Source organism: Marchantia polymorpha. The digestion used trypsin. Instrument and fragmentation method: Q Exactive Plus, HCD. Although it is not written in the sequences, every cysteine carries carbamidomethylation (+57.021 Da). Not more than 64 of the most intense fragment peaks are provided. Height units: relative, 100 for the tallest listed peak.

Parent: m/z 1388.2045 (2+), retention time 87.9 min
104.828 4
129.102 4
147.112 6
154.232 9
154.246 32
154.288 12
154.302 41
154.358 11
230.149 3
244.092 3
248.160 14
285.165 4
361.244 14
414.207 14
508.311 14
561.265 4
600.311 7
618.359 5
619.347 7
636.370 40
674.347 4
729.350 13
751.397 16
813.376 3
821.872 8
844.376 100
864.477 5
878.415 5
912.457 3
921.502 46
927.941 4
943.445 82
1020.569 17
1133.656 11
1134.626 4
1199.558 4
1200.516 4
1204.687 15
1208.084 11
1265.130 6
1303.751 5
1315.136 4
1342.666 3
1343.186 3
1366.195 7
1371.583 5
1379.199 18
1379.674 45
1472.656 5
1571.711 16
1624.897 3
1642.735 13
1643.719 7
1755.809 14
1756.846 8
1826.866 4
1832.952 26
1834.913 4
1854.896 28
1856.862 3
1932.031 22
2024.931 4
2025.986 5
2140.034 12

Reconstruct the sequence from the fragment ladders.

The neutral mass calculated from the precursor m/z 1388.2045 and charge 2+ is 2774.394 Da.

y ions, from the C-terminus, starting at water plus a proton (19.018):
y1 147.112: +128.094 = K
y2 248.160: +101.048 = T
y3 361.244: +113.084 = L/I
y4 508.311: +147.067 = F
y5 636.370: +128.059 = Q
y6 751.397: +115.027 = D
y7 864.477: +113.080 = L/I
y8 921.502: +57.025 = G
y9 1020.569: +99.067 = V
y10 1133.656: +113.087 = L/I
y11 1204.687: +71.031 = A
y12 1303.751: +99.064 = V
y ion 1832.952: +529.201 = an unassigned stretch
y ion 1932.031: +99.079 = V
Gap between the last y ion and the whole peptide (MH+): 843.37 = an unassigned stretch

From the N-terminus, the b series, with one proton (1.007) as its origin:
b2 285.165: +284.158 = a gap (could be Q + R, in either order)
b3 414.207: +129.042 = E
b5 600.311: +186.104 = a gap (could be S + V, in either order)
b6 729.350: +129.039 = E
b7 844.376: +115.026 = D
b8 943.445: +99.069 = V
b10 1200.516: +257.071 = a gap (could be C(+57.02) + P, in either order)
b12 1371.583: +171.067 = a gap (could be G + N, in either order)
b14 1571.711: +200.128 = a gap (could be L/I + S, or T + V, in either order)
b15 1642.735: +71.024 = A
b16 1755.809: +113.074 = L/I
b17 1854.896: +99.087 = V
b ion 2140.034: +285.138 = a gap (could be E + R, or V + W, in either order)

From b 1371.583, y 1303.751 and the neutral mass: 101.08 = T

That gives [284.158 Da]E[186.104 Da]EDV[257.071 Da][171.067 Da]TVALVGLDQFLTK; these steps do not settle the rest. L stands for leucine or isoleucine, which have the same mass.

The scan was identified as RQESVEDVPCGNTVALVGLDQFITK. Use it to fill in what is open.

- RQ: calculated 284.160, observed 284.158
- SV: calculated 186.100, observed 186.104
- PC(+57.02): calculated 257.083, observed 257.071
- GN: calculated 171.064, observed 171.067
Calculated mass 2774.391 Da; observed 2774.394 Da.

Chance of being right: 99%
Peak annotations: 129.10 y1-H2O | 147.11 y1 | 230.15 y2-H2O | 244.09 int. DQ | 248.16 y2 | 285.17 b2 | 361.24 y3 | 414.21 b3 | 508.31 y4 | 600.31 b5 | 618.36 y5-H2O | 619.35 y5-NH3 | 636.37 y5 | 729.35 b6 | 751.40 y6 | 813.38 b15-NH3++ | 821.87 b15++ | 844.38 b7 | 864.48 y7 | 878.42 b16++ | 921.50 y8 | 927.94 b17++ | 943.45 b8 | 1020.57 y9 | 1133.66 y10 | 1199.56 b22-NH3++ | 1200.52 b10 | 1204.69 y11 | 1208.08 b22++ | 1303.75 y12 | 1315.14 b24++ | 1371.58 b12 | 1379.20 prec-H2O++ | 1379.67 prec-NH3++ | 1472.66 b13 | 1571.71 b14 | 1642.74 b15 | 1755.81 b16 | 1832.95 y17 | 1854.90 b17 | 1932.03 y18 | 2140.03 b20